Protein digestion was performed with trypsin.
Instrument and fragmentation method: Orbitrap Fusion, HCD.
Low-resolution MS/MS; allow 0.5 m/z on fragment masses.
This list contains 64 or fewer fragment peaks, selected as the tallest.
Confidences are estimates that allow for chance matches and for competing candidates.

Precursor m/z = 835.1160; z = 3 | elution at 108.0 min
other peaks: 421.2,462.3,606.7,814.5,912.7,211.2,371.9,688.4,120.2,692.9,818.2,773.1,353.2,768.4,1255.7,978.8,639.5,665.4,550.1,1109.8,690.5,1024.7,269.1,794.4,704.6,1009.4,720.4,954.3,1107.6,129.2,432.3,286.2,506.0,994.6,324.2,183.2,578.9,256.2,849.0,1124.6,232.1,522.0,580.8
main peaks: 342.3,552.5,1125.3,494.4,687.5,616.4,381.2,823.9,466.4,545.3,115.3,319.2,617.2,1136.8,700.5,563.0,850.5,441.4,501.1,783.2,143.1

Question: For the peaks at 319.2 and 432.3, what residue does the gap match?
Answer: The residue matching the gap of 113.1 is leucine or isoleucine (L/I), residue mass 113.1.

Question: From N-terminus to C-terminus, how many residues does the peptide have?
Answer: 22 amino acid residues.

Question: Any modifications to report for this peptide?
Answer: Yes, the peptide is modified: carbamylation on the N-terminus.

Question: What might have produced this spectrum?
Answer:
1. [Carbamyl]-VIPVNDRGEIIFEQYAALLSGR [high]

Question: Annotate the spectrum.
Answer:
120.2	imm(F)
143.1	b1
232.1	y2
256.2	b2
319.2	y3
353.2	b3
432.3	y4
545.3	y5
616.4	y6
687.5	y7
688.4	y7 M+1
850.5	y8
1107.6	y10
1124.6	y20++
1136.8	b20++ or b10

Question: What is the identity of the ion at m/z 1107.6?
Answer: The peak at m/z 1107.6 is the ion y10, which here means the last 10 residues (EQYAALLSGR), charge 1+.